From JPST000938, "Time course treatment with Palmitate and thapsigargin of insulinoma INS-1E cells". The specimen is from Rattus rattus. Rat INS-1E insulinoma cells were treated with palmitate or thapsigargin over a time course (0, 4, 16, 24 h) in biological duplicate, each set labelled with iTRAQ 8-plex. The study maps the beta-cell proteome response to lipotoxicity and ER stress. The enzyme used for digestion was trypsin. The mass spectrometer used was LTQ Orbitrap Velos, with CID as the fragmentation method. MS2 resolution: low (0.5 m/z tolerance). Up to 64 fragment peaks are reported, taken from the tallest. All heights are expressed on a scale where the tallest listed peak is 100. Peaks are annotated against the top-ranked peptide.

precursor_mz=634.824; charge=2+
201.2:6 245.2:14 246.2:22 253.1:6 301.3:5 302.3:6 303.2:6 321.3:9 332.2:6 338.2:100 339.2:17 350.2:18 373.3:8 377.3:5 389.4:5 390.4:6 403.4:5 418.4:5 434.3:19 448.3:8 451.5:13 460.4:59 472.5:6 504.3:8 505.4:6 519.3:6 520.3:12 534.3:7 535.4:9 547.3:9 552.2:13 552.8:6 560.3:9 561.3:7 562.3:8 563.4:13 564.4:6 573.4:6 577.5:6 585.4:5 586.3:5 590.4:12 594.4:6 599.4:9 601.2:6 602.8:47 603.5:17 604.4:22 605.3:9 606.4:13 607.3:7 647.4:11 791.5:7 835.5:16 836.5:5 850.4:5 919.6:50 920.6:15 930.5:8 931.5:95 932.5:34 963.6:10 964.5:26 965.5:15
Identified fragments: 338.2 is y(2), 931.5 is b(6), 932.5 is b(6) M+1, 604.4 is b(3)-H2O, 434.3 is b(1), 835.5 is y(7), 647.4 is y(5), 605.3 is b(3)-H2O M+1, 321.3 is y(2)-NH3, 535.4 is b(2), 594.4 is a(3), 836.5 is y(7) M+1, 418.4 is y(7)++
Putative IDs:
1) (itraq8)-ETSPPDYR | likely, 80%
Observed mass: 1267.633 Da